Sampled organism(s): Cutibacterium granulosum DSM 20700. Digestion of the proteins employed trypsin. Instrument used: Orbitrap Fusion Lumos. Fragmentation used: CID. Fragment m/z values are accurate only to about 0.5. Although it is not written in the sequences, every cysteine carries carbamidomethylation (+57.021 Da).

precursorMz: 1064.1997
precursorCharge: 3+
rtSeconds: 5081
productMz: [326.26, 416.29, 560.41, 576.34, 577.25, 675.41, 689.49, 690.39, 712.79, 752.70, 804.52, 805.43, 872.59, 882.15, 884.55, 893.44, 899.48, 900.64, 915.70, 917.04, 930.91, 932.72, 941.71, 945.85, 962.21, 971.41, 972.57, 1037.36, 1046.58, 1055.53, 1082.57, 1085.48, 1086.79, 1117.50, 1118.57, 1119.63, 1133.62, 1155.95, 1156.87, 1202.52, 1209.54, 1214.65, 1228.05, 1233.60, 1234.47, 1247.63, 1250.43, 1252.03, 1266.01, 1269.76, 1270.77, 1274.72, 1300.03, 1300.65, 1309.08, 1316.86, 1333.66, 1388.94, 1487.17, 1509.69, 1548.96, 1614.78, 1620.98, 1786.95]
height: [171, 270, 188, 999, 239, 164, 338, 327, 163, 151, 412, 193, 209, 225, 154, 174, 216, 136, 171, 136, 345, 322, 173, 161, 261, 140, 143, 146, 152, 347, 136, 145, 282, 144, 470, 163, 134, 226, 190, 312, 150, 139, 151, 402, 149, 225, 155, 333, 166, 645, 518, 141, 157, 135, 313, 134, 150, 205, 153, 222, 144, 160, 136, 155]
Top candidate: LVIAYEPIWAIGTGETATADDAQEVCGAIR
Confidence in the match: 0.99
Molecular formula: C140H220N36O47S
Monoisotopic mass: 3189.5652 Da
Matched intensity: 46%
Protein's organism: Cutibacterium granulosum
Order not fixed by the main ion series: L1-I3, A4-Y5, P7-I8, W9-I11, G12-A17, T18-A19, D21-Q23, G27-R30
Peak annotations: 326.26 b3; 416.29 y4; 560.41 b5; 576.34 y5; 577.25 y5 isotope; 675.41 y6; 689.49 b6; 804.52 y7; 805.43 y7 isotope; 884.55 b17-H2O^2+; 893.44 b17^2+; 899.48 b8; 900.64 b8 isotope; 932.72 y18^2+ or y8; 1037.36 b20^2+; 1118.57 y10; 1119.63 y10 isotope; 1233.60 y11; 1234.47 y11 isotope; 1252.03 y24^2+; 1269.76 b11; 1270.77 b11 isotope